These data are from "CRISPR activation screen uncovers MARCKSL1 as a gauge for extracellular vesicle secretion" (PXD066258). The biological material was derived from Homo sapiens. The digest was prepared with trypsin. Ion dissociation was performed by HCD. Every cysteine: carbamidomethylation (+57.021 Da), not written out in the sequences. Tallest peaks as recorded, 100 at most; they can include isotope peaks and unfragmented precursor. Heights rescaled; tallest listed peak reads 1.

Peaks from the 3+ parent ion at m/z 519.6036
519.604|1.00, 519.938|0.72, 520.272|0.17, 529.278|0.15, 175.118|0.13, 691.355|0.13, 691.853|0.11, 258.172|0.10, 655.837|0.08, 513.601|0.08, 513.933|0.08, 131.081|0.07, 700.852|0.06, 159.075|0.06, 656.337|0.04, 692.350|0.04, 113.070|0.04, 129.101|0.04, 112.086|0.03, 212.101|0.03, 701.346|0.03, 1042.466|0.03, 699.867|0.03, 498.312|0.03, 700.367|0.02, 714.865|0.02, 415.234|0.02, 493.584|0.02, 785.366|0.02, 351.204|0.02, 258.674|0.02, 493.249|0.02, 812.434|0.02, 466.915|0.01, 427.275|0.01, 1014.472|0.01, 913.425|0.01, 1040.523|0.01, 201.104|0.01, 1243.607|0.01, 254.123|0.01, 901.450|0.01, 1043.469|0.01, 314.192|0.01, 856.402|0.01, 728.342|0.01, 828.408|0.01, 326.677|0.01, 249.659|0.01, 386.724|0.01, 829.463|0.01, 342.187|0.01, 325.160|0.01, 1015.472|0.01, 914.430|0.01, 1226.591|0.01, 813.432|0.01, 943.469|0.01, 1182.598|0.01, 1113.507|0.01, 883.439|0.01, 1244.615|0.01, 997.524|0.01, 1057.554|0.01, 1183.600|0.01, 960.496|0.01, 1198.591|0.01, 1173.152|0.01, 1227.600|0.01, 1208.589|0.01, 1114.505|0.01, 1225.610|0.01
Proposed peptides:
1) GTANRPMGAGEALRR: 0.99
Modified residues: none
Elemental formula: C62H109N25O20S
Theoretical neutral mass: 1555.8001 Da
Precursor mass error: -7.2 ppm
Matched intensity: 91%
Source protein: Interleukin enhancer-binding factor 3 (ILF3, Q12906)
Protein's organism: Homo sapiens
Measured neutral mass: 1555.789 Da
Termini: one end was not made by the enzyme
Order taken from the database: G1-T2, A3-R5
What each peak is: 175.118 y1, 258.172 y4(2+), 351.204 y6(2+), 386.724 y7(2+), 829.463 y8, 415.234 y8(2+), 960.496 y9, 1057.554 y10, 529.278 y10(2+), 699.867 y13(2+), 466.915 y13(3+), 159.075 b2, 728.342 b7, 785.366 b8, 856.402 b9, 913.425 b10, 1042.466 b11, 1113.507 b12, 1226.591 b13, 314.192 y2-NH3, 427.275 y3-NH3, 498.312 y4-NH3, 249.659 y4-NH3(2+), 812.434 y8-NH3, 943.469 y9-NH3, 1040.523 y10-NH3, 655.837 y12-NH3(2+), 691.355 y13-NH3(2+), 212.101 b3-H2O, 131.081 a2, 828.408 a9, 1014.472 a11, 1198.591 a13, 513.601 prec-H2O(3+), 519.604 prec(3+), 342.187 internal-ANR, 112.086 imm(R-NH3), 258.674 y4(2+) iso1, 513.933 prec-H2O(3+) iso1, 519.938 prec(3+) iso1, 520.272 prec(3+) iso2, 656.337 y12-NH3(2+) iso1, 691.853 y13-NH3(2+) iso1, 692.350 y13-NH3(2+) iso2, 700.367 y13(2+) iso1, 813.432 y8-NH3 iso1, 914.430 b10 iso1, 1015.472 a11 iso1, 1043.469 b11 iso1, 1114.505 b12 iso1, 1227.600 b13 iso1